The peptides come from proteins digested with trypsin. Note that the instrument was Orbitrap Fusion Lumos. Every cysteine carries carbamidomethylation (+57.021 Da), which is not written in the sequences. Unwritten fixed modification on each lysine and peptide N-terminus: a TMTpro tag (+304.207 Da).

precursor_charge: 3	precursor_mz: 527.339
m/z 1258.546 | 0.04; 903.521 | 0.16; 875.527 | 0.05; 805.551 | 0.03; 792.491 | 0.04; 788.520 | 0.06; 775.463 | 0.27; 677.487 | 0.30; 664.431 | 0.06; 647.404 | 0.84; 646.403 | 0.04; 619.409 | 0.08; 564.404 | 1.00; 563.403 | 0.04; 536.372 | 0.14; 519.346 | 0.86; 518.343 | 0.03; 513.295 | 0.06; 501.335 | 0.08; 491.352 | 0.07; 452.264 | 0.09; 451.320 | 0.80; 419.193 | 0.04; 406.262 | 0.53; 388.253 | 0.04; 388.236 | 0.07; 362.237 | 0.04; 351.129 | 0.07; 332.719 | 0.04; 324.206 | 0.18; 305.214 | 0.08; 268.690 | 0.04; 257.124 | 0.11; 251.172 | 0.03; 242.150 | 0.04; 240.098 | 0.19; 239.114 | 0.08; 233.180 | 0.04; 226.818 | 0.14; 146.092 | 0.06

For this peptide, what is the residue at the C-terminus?
The residue is lysine (K).

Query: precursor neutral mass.
1578.995 Da, calculated as (m/z − 1.00728) × 3.

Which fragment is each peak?
564.404 → y2+
519.346 → b2+
647.404 → b3+
451.320 → y1+
406.262 → b1+
677.487 → y3+
775.463 → b4+
903.521 → b5+
257.124 → QQ internal
501.335 → b2-H2O+
305.214 → intact tag
619.409 → a3+
491.352 → a2+
788.520 → y4-NH3+
875.527 → a5+
242.150 → LQ internal
805.551 → y4+

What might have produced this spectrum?
TLQQQIIK
Match confidence: very high